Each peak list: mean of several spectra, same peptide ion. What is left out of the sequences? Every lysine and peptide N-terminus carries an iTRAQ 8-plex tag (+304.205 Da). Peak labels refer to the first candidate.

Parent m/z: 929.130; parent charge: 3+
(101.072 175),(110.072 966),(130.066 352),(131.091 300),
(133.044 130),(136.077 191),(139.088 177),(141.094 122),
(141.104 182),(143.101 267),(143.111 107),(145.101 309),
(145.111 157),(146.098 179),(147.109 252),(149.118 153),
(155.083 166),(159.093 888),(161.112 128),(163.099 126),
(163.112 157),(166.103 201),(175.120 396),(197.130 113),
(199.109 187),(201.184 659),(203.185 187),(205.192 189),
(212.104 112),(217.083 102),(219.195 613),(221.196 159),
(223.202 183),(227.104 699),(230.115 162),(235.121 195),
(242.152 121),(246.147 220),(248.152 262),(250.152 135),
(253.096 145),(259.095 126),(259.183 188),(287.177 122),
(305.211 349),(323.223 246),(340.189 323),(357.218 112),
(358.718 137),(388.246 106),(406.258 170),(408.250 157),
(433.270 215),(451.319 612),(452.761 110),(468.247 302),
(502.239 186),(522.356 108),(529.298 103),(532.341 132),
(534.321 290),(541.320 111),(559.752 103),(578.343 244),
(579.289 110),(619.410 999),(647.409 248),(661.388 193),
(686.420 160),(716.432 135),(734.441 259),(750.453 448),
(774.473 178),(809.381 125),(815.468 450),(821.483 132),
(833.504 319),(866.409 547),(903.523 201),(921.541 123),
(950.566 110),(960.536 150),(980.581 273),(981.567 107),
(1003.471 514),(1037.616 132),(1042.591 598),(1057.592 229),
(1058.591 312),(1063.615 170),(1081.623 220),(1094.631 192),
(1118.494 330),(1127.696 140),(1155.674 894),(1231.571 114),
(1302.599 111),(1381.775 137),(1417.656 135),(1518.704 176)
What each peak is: imm(Q) 101.072, imm(H) 110.072, imm(W) 159.093, y1+ 175.120, cleaved tag 305.211, b1+ 406.258, y9++ 502.239, b2+ 534.321, y10++ 559.752, y5+ 579.289, a3+ 619.410, b3+ 647.409, b4-H2O+ 716.432, b4+ 734.441, y7+ 809.381, b5+ 833.504, y8+ 866.409, b6+ 980.581, b6+ 13C 981.567, y9+ 1003.471, b7-H2O+ 1063.615, b7+ 1081.623, y10+ 1118.494, y11+ 1231.571, y12+ 1302.599, y13+ 1417.656, y14+ 1518.704
Hits:
  TQISVFTWTDAIDHGTEMTATR: 0.99
PTMs: only the fixed ones | Chemical formula: C114[13C]7H189N32[15N]O40S | Calculated mass: 2784.3695 Da | Cleavages seen: 17 of 21 | Source protein: Probable dimethyl sulfoxide reductase chain YnfF (ynfF, P77783) | Location: 430-451 | Organism: Escherichia coli | Order not shown by the fragments: T16-E17, M18-T21

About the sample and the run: In terms of species, the sample is from Escherichia coli. How were the ions fragmented? By HCD.